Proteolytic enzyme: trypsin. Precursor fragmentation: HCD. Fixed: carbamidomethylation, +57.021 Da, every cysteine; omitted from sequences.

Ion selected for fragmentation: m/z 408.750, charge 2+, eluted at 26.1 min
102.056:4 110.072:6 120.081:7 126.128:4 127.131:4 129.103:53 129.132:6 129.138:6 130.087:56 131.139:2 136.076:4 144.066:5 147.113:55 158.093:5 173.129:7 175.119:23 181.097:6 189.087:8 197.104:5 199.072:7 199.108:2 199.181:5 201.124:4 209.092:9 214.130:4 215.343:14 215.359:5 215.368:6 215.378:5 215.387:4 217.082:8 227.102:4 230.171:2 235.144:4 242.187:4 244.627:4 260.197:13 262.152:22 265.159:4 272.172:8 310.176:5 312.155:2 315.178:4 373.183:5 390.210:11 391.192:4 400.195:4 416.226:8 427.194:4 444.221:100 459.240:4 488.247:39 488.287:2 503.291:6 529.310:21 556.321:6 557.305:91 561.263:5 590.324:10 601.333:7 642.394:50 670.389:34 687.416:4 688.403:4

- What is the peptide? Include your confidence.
  GRTEILK, probability 95%

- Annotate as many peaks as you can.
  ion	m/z
immonium E	102.056
y1-H2O	129.103
y1-NH3	130.087
y1	147.113
b2-NH3	197.104
b2	214.130
y2-H2O	242.187
y2	260.197
b3	315.178
a4	416.226
b4-NH3	427.194
b4	444.221
a5	529.310
b5	557.305
a6	642.394
b6	670.389